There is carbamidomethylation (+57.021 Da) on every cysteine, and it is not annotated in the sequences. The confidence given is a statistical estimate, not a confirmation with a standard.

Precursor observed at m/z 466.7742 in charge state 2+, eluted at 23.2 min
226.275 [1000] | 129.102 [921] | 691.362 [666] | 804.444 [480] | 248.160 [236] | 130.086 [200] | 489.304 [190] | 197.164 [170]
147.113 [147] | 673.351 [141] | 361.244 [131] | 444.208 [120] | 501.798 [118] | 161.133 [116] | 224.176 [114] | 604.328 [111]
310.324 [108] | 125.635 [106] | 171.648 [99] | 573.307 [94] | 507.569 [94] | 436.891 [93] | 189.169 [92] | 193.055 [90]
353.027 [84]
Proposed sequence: KLSN(deam)GALTK (almost certain, 99%)
Modifications: deamidation on N4
Formula: C40H73N11O14
Calculated monoisotopic mass: 931.5338 Da
Precursor mass error: +0.0 ppm
Share of listed intensity explained: 58%
Bonds covered: 7 of 8
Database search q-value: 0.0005
Protein: Uncharacterized protein (CHLRE_05g241950v5, A8I528)
Taxon: Chlamydomonas reinhardtii
Observed mass: 931.534 Da
Explained peaks:
129.102	y1-18
130.086	y1-17
147.113	y1
224.176	b2-18
248.160	y2
361.244	y3
489.304	y5
604.328	y6
673.351	y7-18
691.362	y7
804.444	y8

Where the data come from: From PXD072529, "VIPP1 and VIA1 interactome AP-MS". The study covers Synechocystis sp. PCC 6803 and Chlamydomonas reinhardtii. Sample conditions: extract: co-immunoprecipitation eluate, in-gel trypsin digest. Digestion was done with trypsin. Fragmentation = HCD.